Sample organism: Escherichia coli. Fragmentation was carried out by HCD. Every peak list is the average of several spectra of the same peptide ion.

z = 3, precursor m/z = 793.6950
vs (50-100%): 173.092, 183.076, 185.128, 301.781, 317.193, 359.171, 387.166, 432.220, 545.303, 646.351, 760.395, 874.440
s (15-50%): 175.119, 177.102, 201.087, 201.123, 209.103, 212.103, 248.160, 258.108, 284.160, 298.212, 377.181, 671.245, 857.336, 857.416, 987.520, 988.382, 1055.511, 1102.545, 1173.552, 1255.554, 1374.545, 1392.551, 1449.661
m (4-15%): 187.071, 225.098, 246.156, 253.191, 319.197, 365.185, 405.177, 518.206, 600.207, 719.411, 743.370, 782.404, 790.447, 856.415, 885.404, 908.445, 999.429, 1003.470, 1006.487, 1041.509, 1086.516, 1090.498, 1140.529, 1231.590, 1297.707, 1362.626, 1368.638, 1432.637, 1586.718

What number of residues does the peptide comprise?
The peptide has 22 residues.

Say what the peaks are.
y8 (874.440) | y5 (545.303) | y3 (317.193) | a2 (173.092) | b4-H2O (387.166) | y4 (432.220) | y7 (760.395) | y6 (646.351) | b2-H2O (183.076) | y1 (175.119) | b13-H2O (1374.545) | b3 (258.108) | y13 (1449.661) | y8-NH3 (857.416) | b2 (201.087) | a4 (377.181) | y9 (987.520) | b13 (1392.551) | y10 (1102.545) | internal AH (209.103) | y11 (1231.590) | y2 (246.156) | b5-H2O (518.206) | y12 (1362.626) | y7-NH3 (743.370) | y13-NH3 (1432.637) | internal HS (225.098) | b4 (405.177) | b10-H2O (999.429) | y14 (1586.718) | internal DA (187.071)

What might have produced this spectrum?
EAGFMSVAHSMEDINNTIDAAR
P(correct): 99%
Other contenders: n/a

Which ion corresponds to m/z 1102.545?
For m/z 1102.545, the assignment is y10: the last 10 residues (DINNTIDAAR), charge 1+.

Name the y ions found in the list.
y1, y2, y3, y4, y5, y6, y7, y8, y9, y10, y11, y12, y13 and y14.

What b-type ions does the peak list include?
b2, b3, b4 and b13.

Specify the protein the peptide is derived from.
Glutamate-1-semialdehyde 2,1-aminomutase (hemL, P23893), residues 399 to 420.